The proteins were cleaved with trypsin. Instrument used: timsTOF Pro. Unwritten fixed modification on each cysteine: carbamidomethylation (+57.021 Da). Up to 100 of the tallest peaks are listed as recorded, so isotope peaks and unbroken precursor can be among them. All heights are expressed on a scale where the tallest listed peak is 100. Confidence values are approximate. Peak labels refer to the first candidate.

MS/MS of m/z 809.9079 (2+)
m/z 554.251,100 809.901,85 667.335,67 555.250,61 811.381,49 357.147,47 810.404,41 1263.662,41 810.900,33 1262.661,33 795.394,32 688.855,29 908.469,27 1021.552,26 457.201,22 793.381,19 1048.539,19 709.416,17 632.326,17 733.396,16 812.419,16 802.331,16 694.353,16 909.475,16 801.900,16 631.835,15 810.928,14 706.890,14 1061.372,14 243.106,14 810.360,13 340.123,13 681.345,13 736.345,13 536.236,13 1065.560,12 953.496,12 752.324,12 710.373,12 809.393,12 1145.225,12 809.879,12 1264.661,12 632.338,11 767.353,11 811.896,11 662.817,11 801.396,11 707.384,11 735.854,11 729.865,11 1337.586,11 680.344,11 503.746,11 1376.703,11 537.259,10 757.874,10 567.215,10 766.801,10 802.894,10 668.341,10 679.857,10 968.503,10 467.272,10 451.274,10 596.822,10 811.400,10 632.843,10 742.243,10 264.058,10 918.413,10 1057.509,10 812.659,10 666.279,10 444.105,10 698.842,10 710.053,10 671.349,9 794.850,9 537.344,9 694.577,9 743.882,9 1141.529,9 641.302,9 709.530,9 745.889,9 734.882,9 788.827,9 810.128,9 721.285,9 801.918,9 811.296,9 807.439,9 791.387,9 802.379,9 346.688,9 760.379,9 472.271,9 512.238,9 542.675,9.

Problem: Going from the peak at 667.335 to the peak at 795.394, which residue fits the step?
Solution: The interval measures 128.059 and matches glutamine (Q), residue mass 128.059.

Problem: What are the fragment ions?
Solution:
457.201 → y4
554.251 → y5 +P
667.335 → y6 +L
795.394 → y7 +Q
908.469 → y8 +L
1021.552 → y9 +L
1262.661 → y12 +PGS
631.835 → y12++
1376.703 → y13 +N
688.855 → y13++
243.106 → b2 +NQ
357.147 → b3 +N
1065.560 → b10
536.236 → y5-H2O
679.857 → y13-H2O++
680.344 → y13-NH3++
743.882 → y14-H2O++
340.123 → b3-NH3
1048.539 → b10-NH3
801.396 → precursor-NH3++
809.901 → precursor++
555.250 → y5 13C
632.338 → y12++ 13C
632.843 → y12++ 13C2
668.341 → y6 13C
801.900 → precursor-NH3++ 13C
810.404 → precursor++ 13C
810.900 → precursor++ 13C2
909.475 → y8 13C
1263.662 → y12 13C
1264.661 → y12 13C2

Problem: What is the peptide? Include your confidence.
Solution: NQNPGSLLQLPHTEA
Posterior probability: 0.99

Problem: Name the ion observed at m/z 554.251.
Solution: mz=554.251; ion=y5; description=the last 5 residues (PHTEA), charge 1+

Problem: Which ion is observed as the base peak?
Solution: m/z 554.251 is labelled y5, which refers to the last 5 residues (PHTEA), charge 1+.

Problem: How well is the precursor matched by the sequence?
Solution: theoretical_mz=809.9128; error=-6.1 ppm.